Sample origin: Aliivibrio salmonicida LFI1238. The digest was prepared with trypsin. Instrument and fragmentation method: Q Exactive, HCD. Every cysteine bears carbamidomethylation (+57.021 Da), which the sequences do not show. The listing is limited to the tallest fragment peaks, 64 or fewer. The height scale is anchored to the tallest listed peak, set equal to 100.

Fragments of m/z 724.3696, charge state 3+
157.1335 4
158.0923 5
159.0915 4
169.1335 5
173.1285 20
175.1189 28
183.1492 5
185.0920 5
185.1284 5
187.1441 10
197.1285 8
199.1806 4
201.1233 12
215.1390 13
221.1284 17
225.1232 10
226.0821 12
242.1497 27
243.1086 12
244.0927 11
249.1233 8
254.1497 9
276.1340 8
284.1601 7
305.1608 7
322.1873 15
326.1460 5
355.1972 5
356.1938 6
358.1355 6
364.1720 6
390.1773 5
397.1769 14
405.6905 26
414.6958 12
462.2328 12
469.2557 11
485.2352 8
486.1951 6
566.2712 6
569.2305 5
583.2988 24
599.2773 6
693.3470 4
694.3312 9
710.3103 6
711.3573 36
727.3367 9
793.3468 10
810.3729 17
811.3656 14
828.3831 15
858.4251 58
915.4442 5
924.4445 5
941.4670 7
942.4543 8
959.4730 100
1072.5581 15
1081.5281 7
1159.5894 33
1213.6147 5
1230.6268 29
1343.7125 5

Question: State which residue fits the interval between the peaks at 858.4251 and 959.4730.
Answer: Taking the difference yields 101.0479, in agreement with threonine (T), residue mass 101.0477.

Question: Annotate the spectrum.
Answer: 175.1189 = y1 +R, 322.1873 = y2 +F, 469.2557 = y3 +F, 583.2988 = y4 +N, 711.3573 = y5 +Q, 858.4251 = y6 +F, 959.4730 = y7 +T, 1072.5581 = y8 +I, 1159.5894 = y9 +S, 1230.6268 = y10 +A, 1343.7125 = y11 +L, 242.1497 = b2 +IQ, 356.1938 = b3 +N, 485.2352 = b4 +E, 599.2773 = b5 +N, 727.3367 = b6 +Q, 828.3831 = b7 +T, 941.4670 = b8 +L, 158.0923 = y1-NH3, 305.1608 = y2-NH3, 566.2712 = y4-NH3, 694.3312 = y5-NH3, 942.4543 = y7-NH3, 225.1232 = b2-NH3, 710.3103 = b6-NH3, 810.3729 = b7-H2O, 811.3656 = b7-NH3, 924.4445 = b8-NH3, 1081.5281 = b10-H2O, 157.1335 = internal LA-CO, 173.1285 = internal SI-CO, 185.1284 = internal LA, 187.1441 = internal TL-CO, 197.1285 = internal TL-H2O, 201.1233 = internal SI, 215.1390 = internal TL, 221.1284 = internal TF-CO, 226.0821 = internal NE-H2O, 243.1086 = internal QN, 244.0927 = internal NE, 249.1233 = internal TF, 276.1340 = internal FQ, 358.1355 = internal NEN, 390.1773 = internal FQN, 486.1951 = internal QNEN

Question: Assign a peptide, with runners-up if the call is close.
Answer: IQNENQTLASITFQNFFR
How sure: confident
Could also be: none

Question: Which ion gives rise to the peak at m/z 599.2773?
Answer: The peak at m/z 599.2773 is assigned to b5, which represents the first 5 residues (IQNEN), charge 1+.

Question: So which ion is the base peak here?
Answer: That peak, m/z 959.4730, is y7: the last 7 residues (TFQNFFR), charge 1+.